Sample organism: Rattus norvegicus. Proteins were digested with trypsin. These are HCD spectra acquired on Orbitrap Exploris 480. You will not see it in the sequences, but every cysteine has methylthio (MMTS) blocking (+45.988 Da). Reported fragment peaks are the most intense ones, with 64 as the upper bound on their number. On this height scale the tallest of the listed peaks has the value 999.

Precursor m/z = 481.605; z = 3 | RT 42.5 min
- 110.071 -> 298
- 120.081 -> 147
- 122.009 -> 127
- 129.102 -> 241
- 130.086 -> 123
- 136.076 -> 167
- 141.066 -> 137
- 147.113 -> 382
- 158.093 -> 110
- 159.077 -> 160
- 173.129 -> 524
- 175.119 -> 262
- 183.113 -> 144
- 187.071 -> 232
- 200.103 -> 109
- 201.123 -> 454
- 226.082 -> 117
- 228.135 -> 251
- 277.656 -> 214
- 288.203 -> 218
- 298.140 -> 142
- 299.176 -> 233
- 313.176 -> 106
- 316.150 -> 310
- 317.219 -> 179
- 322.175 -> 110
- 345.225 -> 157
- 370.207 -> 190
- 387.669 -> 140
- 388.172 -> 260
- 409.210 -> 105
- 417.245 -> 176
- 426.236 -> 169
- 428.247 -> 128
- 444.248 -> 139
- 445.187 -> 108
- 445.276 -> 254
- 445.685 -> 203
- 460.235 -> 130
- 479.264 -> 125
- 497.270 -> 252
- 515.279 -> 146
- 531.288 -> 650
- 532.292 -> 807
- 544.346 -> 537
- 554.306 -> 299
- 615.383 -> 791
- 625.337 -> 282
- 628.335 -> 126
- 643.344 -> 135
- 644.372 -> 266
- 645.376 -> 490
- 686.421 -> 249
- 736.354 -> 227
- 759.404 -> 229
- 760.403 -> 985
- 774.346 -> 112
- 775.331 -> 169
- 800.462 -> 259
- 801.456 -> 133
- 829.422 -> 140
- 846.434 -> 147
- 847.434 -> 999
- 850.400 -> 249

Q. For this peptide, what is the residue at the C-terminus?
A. Lysine, K.

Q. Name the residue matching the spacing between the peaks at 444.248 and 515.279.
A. The spacing comes out at 71.031. That corresponds to alanine (A), residue mass 71.037.

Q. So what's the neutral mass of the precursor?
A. The neutral mass is 1441.793 Da, from (m/z − 1.00728) × 3.

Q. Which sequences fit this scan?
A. QTITAQNAAVQAVK (99%)

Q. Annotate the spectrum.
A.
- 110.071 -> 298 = n/a
- 120.081 -> 147 = n/a
- 122.009 -> 127 = n/a
- 129.102 -> 241 = y1-H2O
- 130.086 -> 123 = y1-NH3
- 136.076 -> 167 = n/a
- 141.066 -> 137 = n/a
- 147.113 -> 382 = y1
- 158.093 -> 110 = n/a
- 159.077 -> 160 = n/a
- 173.129 -> 524 = n/a
- 175.119 -> 262 = n/a
- 183.113 -> 144 = n/a
- 187.071 -> 232 = n/a
- 200.103 -> 109 = n/a
- 201.123 -> 454 = n/a
- 226.082 -> 117 = n/a
- 228.135 -> 251 = n/a
- 277.656 -> 214 = n/a
- 288.203 -> 218 = n/a
- 298.140 -> 142 = n/a
- 299.176 -> 233 = n/a
- 313.176 -> 106 = n/a
- 316.150 -> 310 = n/a
- 317.219 -> 179 = y3
- 322.175 -> 110 = n/a
- 345.225 -> 157 = n/a
- 370.207 -> 190 = int(AAVQ)
- 387.669 -> 140 = n/a
- 388.172 -> 260 = n/a
- 409.210 -> 105 = n/a
- 417.245 -> 176 = n/a
- 426.236 -> 169 = b4-H2O
- 428.247 -> 128 = y4-NH3
- 444.248 -> 139 = b4
- 445.187 -> 108 = n/a
- 445.276 -> 254 = y4
- 445.685 -> 203 = n/a
- 460.235 -> 130 = n/a
- 479.264 -> 125 = n/a
- 497.270 -> 252 = b5-H2O
- 515.279 -> 146 = b5
- 531.288 -> 650 = n/a
- 532.292 -> 807 = n/a
- 544.346 -> 537 = y5
- 554.306 -> 299 = n/a
- 615.383 -> 791 = y6
- 625.337 -> 282 = b6-H2O
- 628.335 -> 126 = n/a
- 643.344 -> 135 = b6
- 644.372 -> 266 = n/a
- 645.376 -> 490 = n/a
- 686.421 -> 249 = y7
- 736.354 -> 227 = n/a
- 759.404 -> 229 = n/a
- 760.403 -> 985 = n/a
- 774.346 -> 112 = n/a
- 775.331 -> 169 = n/a
- 800.462 -> 259 = y8
- 801.456 -> 133 = n/a
- 829.422 -> 140 = n/a
- 846.434 -> 147 = n/a
- 847.434 -> 999 = n/a
- 850.400 -> 249 = n/a